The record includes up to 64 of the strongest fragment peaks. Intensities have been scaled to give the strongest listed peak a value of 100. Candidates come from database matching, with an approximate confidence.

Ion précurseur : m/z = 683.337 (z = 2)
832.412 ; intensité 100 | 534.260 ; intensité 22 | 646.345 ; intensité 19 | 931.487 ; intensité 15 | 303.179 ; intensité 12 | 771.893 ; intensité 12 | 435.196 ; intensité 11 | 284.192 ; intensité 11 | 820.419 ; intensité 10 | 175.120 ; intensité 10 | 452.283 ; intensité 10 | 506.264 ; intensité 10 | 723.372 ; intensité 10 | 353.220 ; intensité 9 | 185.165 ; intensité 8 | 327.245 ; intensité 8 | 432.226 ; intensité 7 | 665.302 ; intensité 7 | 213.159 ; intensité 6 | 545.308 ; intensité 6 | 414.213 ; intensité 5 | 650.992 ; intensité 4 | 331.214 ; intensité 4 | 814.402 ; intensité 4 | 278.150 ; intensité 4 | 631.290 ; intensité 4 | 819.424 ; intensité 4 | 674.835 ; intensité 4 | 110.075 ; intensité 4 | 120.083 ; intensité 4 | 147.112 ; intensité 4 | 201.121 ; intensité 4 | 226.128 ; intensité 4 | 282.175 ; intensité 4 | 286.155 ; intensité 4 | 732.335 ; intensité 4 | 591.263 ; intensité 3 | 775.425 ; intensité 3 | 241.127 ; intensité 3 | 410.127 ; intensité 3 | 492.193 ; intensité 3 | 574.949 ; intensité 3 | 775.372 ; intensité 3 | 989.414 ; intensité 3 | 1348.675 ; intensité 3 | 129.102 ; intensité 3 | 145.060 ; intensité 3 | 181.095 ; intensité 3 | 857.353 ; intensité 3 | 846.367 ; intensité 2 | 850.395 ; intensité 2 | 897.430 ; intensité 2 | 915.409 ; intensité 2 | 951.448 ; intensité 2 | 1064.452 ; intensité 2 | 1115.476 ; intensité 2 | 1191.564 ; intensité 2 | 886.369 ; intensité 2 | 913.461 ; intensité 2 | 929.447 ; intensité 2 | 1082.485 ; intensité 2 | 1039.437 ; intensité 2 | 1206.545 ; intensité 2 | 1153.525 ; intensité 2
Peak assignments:
175.12	y1
303.18	y2
432.23	y3
545.31	y4
646.35	y5
832.41	y7
931.49	y8
1082.49	y9
1153.53	y10
213.16	b2
284.19	b3
435.20	b4
534.26	b5
1191.56	b11
286.16	y2-NH3
414.21	y3-H2O
814.40	y7-H2O
913.46	y8-H2O
1064.45	y9-H2O
185.17	a2
506.26	a5
674.84	prec-NH3(2+)
What it could be:
- VIAC(+47.98)VGETLEQR (high)
Share of listed intensity explained: 60%
Measured neutral mass: 1364.659 Da

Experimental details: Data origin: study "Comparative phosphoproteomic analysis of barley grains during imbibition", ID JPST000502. Embryos from imbibed half-grains were extracted in 8 M urea, digested with Lys-C and trypsin, and SDB-XC desalted. Phosphopeptides were enriched by HAMMOC titania tips and analysed by LC-MS/MS on a TripleTOF 5600. The sample: organism: Hordeum vulgare; strain: Golden Promise; material: embryo; extract: phosphopeptide enrichment (HAMMOC, titania). Peptides were generated by digestion with trypsin. Source instrument: TripleTOF 5600.